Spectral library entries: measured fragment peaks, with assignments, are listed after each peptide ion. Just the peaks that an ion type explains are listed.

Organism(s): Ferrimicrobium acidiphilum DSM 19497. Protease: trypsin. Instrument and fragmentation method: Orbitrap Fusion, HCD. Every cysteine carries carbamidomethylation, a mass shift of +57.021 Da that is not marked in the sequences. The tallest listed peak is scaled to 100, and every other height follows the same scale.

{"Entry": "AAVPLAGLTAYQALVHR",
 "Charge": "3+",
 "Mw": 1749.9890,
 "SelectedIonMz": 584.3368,
 "mass_to_charge": [143.081,175.119,183.149,197.128,211.144,242.150,282.182,312.178,339.201,411.246,424.293,443.747,452.287,503.957,504.291,524.331,529.788,536.979,553.334,595.369,614.844,650.363,706.905,723.428,746.423,746.926,755.432,755.933,804.959,886.490,957.527,1058.574,1171.658,1228.684,1299.717],
 "RelativeIntensity": [10.2,4.1,13.8,10.5,10.8,12.3,7.0,9.1,6.5,10.6,7.0,3.9,6.8,42.9,44.8,9.0,4.2,3.5,3.0,18.0,8.8,33.4,14.1,13.5,6.7,7.1,90.3,100.0,4.3,16.1,13.7,24.9,4.3,8.8,10.9],
 "ann": ["b2","y1","PL-CO internal","VP internal","PL internal","b3","PLA internal","y2","b4","y3","a5","y7(2+)","b5","y14(3+)","y14(3+) M+1","y4","y9(2+)","y15(3+)","PLAGLT internal","y5","y11(2+)","y12(2+)","y13(2+)","y6","y14-H2O(2+)","y14-H2O(2+) M+1","y14(2+)","y14(2+) M+1","y15(2+)","y7","y8","y9","y10","y11","y12"]}
Assignment confidence: firm

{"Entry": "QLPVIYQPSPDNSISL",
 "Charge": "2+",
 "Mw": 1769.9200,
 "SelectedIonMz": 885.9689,
 "mass_to_charge": [169.133,197.128,214.153,219.134,242.152,310.212,339.203,405.215,421.244,438.271,473.279,534.330,551.357,598.249,601.336,714.424,745.376,842.479,929.459,1039.507,1422.683,1439.700],
 "RelativeIntensity": [17.8,29.0,19.6,35.5,23.7,35.3,14.8,16.1,37.2,23.6,19.6,23.4,28.0,28.1,35.0,35.8,49.7,41.6,100.0,21.0,24.7,19.8],
 "ann": ["PV-CO internal","PV internal","a2","y2","b2","LPV internal","b3","IYQ internal","b4-NH3","b4","PVIY internal","b5-NH3","b5","PSPDNS internal","PVIYQ internal","b6","y7","b7","y9","y10-H2O","b13-NH3","b13"]}
Assignment confidence: firm

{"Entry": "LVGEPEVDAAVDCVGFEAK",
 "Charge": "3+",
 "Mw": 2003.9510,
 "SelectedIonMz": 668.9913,
 "mass_to_charge": [185.165,213.160,218.149,399.224,441.198,494.265,512.239,551.283,625.324,650.352,803.878,810.383,839.418,910.450,925.410,981.491,1024.483,1095.519],
 "RelativeIntensity": [19.3,9.4,7.9,7.0,18.4,8.1,9.9,70.0,8.0,30.8,9.6,26.2,30.0,27.9,100.0,51.3,31.8,12.5],
 "ann": ["a2","b2","y2","b4","PEVD internal","y4","PEVDA internal","y5","b6","y6","y15(2+)","y7","b8","b9","y8","b10","y9","y10"]}
Assignment confidence: firm

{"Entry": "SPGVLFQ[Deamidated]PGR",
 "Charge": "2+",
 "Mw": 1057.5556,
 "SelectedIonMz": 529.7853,
 "mass_to_charge": [120.080,155.081,157.097,175.119,185.092,224.103,242.113,254.150,312.166,313.187,323.172,329.193,341.182,359.698,426.271,436.256,454.264,458.236,486.269,520.781,583.321,601.337,605.305,718.389,730.373,817.456,874.478],
 "RelativeIntensity": [1.9,4.3,15.7,2.8,10.1,3.8,24.0,7.9,2.2,28.7,5.2,20.3,20.8,2.1,4.7,4.0,11.9,14.1,24.4,5.2,2.4,2.0,57.3,100.0,1.9,12.8,41.6],
 "ann": ["immonium F","PG internal","a2","y1","b2","b3-H2O","b3","PGV internal","y3-NH3","a4","b4-H2O","y3","b4","y6(2+)","a5","b5-H2O","b5","y4","y9(2+)","parent-H2O(2+)","b6-H2O","b6","y5","y6","b7","y7","y8"]}
Assignment confidence: firm